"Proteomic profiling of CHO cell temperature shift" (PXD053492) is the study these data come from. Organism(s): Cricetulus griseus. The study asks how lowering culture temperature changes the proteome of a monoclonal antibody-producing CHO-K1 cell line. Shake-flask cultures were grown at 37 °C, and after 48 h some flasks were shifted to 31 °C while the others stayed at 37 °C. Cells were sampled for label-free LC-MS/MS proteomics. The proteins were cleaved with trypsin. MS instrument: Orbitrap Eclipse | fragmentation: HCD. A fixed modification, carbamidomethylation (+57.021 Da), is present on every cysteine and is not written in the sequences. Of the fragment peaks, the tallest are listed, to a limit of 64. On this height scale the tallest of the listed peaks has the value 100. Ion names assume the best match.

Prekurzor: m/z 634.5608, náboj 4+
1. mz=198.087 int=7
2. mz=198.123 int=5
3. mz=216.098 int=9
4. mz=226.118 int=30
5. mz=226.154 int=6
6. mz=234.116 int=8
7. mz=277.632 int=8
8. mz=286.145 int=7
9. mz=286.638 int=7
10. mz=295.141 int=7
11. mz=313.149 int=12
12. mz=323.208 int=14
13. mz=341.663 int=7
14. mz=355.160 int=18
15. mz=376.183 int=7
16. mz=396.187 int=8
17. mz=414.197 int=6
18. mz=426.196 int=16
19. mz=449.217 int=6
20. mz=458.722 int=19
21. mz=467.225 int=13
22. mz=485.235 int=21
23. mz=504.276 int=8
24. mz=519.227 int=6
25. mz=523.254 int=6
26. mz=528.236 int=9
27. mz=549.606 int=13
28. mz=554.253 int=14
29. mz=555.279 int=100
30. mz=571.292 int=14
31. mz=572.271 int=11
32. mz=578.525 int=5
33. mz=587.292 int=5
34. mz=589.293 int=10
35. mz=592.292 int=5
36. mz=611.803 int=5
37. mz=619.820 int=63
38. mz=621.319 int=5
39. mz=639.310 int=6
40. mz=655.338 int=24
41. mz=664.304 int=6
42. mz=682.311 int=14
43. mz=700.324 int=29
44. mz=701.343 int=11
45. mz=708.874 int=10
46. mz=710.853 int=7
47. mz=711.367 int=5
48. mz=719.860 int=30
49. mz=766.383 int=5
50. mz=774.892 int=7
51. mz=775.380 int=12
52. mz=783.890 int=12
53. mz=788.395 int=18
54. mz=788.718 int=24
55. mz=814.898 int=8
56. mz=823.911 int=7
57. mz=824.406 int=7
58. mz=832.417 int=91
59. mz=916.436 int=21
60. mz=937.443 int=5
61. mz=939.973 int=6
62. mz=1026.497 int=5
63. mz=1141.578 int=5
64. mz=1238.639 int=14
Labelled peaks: 376.183: y3 +KND, 504.276: y4 +K, 916.436: y8, 458.722: y8²⁺, 1141.578: y10 +PK, 571.292: y10²⁺, 1238.639: y11 +P, 619.820: y11²⁺, 655.338: y12²⁺ +A, 719.860: y13²⁺ +E, 783.890: y14²⁺ +Q, 832.417: y15²⁺ +P, 555.279: y15³⁺, 788.395: y23³⁺, 485.235: b6, 710.853: y13-H2O²⁺, 774.892: y14-H2O²⁺, 775.380: y14-NH3²⁺, 823.911: y15-NH3²⁺, 467.225: b6-H2O, 639.310: b8-H2O, 198.087: internal SQ-H2O, 198.123: internal QP-CO, 216.098: internal SQ, 226.118: internal QP, 226.154: internal PK, 295.141: internal SQP-H2O, 313.149: internal SQP, 323.208: internal PPK, 355.160: internal PQE, 414.197: internal PGAST, 426.196: internal PQEA, 523.254: internal PQEAP, 824.406: y15-NH3²⁺ M+1
Top candidate: ATPGASTASQPQEAPPKPAEDKKND
How sure: near certain
Mods: none | Elemental formula: C106H171N31O41 | Calculated mass: 2534.2249 Da | Precursor mass error: -4.2 ppm | Bonds covered: 11 of 24 | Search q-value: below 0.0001 | Measured neutral mass: 2534.214 Da